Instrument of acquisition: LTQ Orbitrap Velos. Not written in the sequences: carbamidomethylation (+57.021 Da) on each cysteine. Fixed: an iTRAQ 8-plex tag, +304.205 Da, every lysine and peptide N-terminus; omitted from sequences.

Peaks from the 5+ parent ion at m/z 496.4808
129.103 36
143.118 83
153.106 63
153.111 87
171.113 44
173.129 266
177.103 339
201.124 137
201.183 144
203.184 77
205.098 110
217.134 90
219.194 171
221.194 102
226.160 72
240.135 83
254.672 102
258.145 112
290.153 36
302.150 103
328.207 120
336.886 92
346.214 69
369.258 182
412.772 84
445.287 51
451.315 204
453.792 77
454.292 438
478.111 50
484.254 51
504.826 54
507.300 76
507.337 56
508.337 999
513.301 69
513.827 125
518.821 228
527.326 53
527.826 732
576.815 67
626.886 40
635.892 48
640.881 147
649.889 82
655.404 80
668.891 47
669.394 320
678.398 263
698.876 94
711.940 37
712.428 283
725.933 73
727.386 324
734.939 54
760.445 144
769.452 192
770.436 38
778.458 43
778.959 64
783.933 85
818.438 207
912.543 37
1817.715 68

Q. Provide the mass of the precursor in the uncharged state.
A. A neutral mass of 2477.368 Da follows from (m/z − 1.00728) × 5.

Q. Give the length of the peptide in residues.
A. It contains 14 residues.

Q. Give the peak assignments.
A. int. GI-CO at 143.118, int. GI at 171.113, int. IS-CO at 173.129, int. FG-CO at 177.103, int. IS at 201.124, int. FG at 205.098, y(1)^2 at 226.160, int. GIS-H2O at 240.135, y(2)^2 at 254.672, int. GIS at 258.145, int. PFG at 302.150, y(3)^2 at 328.207, b(1)^2 at 369.258, b(2)^2 at 412.772, y(1) at 451.315, b(3)-H3PO4^2 at 454.292, y(2) at 508.337, b(4)-H3PO4^2 at 527.826, b(4)^2 at 576.815, b(6)-H3PO4^2 at 649.889, y(3) at 655.404, b(7)-H3PO4^2 at 678.398, b(6)^2 at 698.876, y(4) at 712.428, b(7)^2 at 727.386, b(8)-H3PO4^2 at 734.939, b(9)-H3PO4^2 at 778.458, b(9)-H3PO4^2 isotope at 778.959, b(8)^2 at 783.933, b(9)-H2O^2 at 818.438, y(6) at 912.543

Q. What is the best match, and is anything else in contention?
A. KST(+79.97)FPFGISLGFGK (90%); else KS(+79.97)TFPFGISLGFGK (10%)
Too few site-determining ions to place the modification firmly.

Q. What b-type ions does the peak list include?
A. b1, b2, b4, b6, b7 and b8.